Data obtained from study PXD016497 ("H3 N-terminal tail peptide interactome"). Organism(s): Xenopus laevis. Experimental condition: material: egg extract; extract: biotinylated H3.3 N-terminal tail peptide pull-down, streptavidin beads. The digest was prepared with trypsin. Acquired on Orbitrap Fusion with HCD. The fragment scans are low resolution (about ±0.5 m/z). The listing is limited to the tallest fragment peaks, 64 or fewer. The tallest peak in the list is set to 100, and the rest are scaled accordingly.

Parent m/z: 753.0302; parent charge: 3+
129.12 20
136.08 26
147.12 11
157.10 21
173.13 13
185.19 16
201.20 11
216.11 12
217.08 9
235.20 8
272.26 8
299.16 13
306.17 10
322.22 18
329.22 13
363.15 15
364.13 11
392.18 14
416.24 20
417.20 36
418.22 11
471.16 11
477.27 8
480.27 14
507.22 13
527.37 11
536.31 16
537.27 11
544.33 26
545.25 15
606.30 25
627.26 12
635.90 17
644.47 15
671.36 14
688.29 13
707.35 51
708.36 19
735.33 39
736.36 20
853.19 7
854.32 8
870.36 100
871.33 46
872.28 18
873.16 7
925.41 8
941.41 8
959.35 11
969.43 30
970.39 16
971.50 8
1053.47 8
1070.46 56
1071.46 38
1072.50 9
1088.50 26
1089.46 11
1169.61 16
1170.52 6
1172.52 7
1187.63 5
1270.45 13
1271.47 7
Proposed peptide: ALNKEDSNSEVTVYYQSGPR
Match confidence: very strong, 99%
Other contenders: -
Elemental formula: C96H149N27O36; Monoisotopic mass: 2256.0659 Da; Mass error: +1.3 ppm; Bonds covered: 13 of 19; Protein match: Nardilysin (nrdc.S, A0A1L8GFX3); Protein positions: 823-842
Ions assigned: 272.26 = y2; 329.22 = y3; 416.24 = y4; 544.33 = y5; 707.35 = y6; 870.36 = y7; 969.43 = y8; 1070.46 = y9; 1169.61 = y10; 185.19 = b2; 299.16 = b3; 671.36 = b6; 959.35 = b9; 480.27 = b9^2+; 1088.50 = b10; 1187.63 = b11; 1053.47 = y9-17; 854.32 = b8-18; 941.41 = b9-18; 635.90 = b12-18^2+; 157.10 = a2 or y1-18; 136.08 = imm. Y; 708.36 = y6 isotope; 871.33 = y7 isotope; 970.39 = y8 isotope; 1071.46 = y9 isotope; 1089.46 = b10 isotope